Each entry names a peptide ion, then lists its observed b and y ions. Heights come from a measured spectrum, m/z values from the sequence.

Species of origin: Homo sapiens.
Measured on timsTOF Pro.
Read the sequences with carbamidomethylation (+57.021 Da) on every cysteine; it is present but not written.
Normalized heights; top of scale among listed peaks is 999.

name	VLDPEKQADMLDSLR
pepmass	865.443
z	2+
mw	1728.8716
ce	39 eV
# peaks
- [425.239]=601 [b4]
- [490.262]=708 [y4]
- [554.282]=757 [b5]
- [603.346]=495 [y5]
- [734.387]=757 [y6]
- [810.436]=543 [b7]
- [849.413]=999 [y7]
- [881.473]=87 [b8]
- [920.451]=699 [y8]
- [1048.509]=359 [y9]
- [1176.604]=262 [y10]

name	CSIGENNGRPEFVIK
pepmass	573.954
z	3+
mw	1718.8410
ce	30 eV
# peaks
- [607.765]=833 [b11++]
- [651.844]=826 [y11++]
- [680.354]=999 [y12++]
- [736.896]=473 [y13++]
- [780.412]=386 [y14++]
- [1173.637]=186 [y10]

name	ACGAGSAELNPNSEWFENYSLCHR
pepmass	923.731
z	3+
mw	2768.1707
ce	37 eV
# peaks
- [232.075]=558 [b2]
- [289.096]=564 [b3]
- [312.178]=221 [y2]
- [360.134]=532 [b4]
- [417.155]=435 [b5]
- [418.198]=480 [y6++]
- [472.209]=571 [y3]
- [475.219]=539 [y7++]
- [504.187]=305 [b6]
- [539.740]=785 [y8++]
- [575.224]=201 [b7]
- [585.293]=493 [y4]
- [613.275]=545 [y9++]
- [672.325]=260 [y5]
- [704.267]=182 [b8]
- [814.352]=668 [y12++]
- [817.351]=318 [b9]
- [835.388]=363 [y6]
- [871.373]=999 [y13++]
- [919.899]=551 [y14++]
- [931.394]=623 [b10]
- [949.431]=370 [y7]
- [976.921]=266 [y15++]
- [1033.463]=428 [y16++]
- [1078.474]=545 [y8]
- [1097.984]=460 [y17++]
- [1133.503]=525 [y18++]
- [1205.529]=623 [y20++]
- [1225.542]=311 [y9]
- [1241.048]=539 [y21++]
- [1269.559]=285 [y22++]
- [1298.037]=487 [b23++]
- [1358.564]=629 [b14]

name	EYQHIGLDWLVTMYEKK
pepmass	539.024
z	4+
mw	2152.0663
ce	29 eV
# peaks
- [275.208]=999 [y2]
- [284.160]=925 [y4++]
- [293.113]=683 [b2]
- [404.250]=694 [y3]
- [421.214]=946 [b7++]
- [449.739]=210 [y7++]
- [558.231]=558 [b4]
- [567.314]=736 [y4]
- [698.354]=610 [y5]
- [799.402]=757 [y6]
- [898.470]=820 [y7]

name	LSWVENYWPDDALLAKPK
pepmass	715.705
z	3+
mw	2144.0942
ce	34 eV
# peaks
- [244.166]=725 [y2]
- [335.237]=999 [y6++]
- [372.261]=646 [y3]
- [387.203]=901 [b3]
- [428.269]=581 [y8++]
- [443.298]=418 [y4]
- [486.271]=144 [b4]
- [534.308]=771 [y10++]
- [556.382]=536 [y5]
- [627.348]=555 [y11++]
- [669.466]=157 [y6]
- [708.880]=914 [y12++]
- [729.357]=287 [b6]
- [740.503]=333 [y7]
- [765.901]=868 [y13++]
- [830.422]=542 [y14++]
- [855.530]=712 [y8]
- [879.957]=712 [y15++]
- [892.420]=300 [b7]
- [970.557]=268 [y9]
- [972.996]=594 [y16++]
- [1016.512]=392 [y17++]
- [1067.609]=940 [y10]
- [1078.499]=268 [b8]
- [1253.689]=398 [y11]
- [1476.643]=65 [b12]
- [1530.795]=144 [y13]

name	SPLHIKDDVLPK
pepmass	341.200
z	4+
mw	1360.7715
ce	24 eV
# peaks
- [244.166]=631 [y2]
- [357.250]=456 [y3]
- [453.738]=999 [b8++]
- [456.318]=799 [y4]
- [548.319]=496 [b5]
- [791.441]=352 [b7]

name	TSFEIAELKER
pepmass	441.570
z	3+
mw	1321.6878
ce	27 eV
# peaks
- [273.174]=363 [y4++]
- [304.162]=385 [y2]
- [337.695]=188 [y5++]
- [373.214]=783 [y6++]
- [429.756]=407 [y7++]
- [432.257]=332 [y3]
- [494.277]=326 [y8++]
- [545.341]=366 [y4]
- [611.327]=244 [y10++]
- [674.383]=576 [y5]
- [745.420]=999 [y6]
- [858.504]=711 [y7]
- [987.547]=166 [y8]